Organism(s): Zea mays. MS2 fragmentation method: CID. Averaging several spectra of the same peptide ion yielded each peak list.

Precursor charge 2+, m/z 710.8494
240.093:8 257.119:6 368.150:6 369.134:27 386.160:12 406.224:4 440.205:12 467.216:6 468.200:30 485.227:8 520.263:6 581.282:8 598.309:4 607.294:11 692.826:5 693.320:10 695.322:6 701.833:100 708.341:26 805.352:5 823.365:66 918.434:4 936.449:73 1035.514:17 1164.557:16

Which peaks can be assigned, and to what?
406.224: y4 | 520.263: y5 +N | 607.294: y6 +S | 708.341: y7 +T | 823.365: y8 +D | 936.449: y9 +L | 1035.514: y10 +V | 1164.557: y11 +E | 257.119: b2 +QQ | 386.160: b3 +E | 485.227: b4 +V | 598.309: b5 +L | 805.352: y8-H2O | 918.434: y9-H2O | 240.093: b2-NH3 | 368.150: b3-H2O | 369.134: b3-NH3 | 467.216: b4-H2O | 468.200: b4-NH3 | 581.282: b5-NH3 | 695.322: b6-H2O | 701.833: prec-H2O^2

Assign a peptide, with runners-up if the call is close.
QQEVLDTSNTASK, probability 99%

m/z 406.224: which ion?
For m/z 406.224, the assignment is y4: the last 4 residues (TASK), charge 1+.

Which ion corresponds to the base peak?
That peak, m/z 701.833, is prec-H2O^2: the whole peptide after loss of water.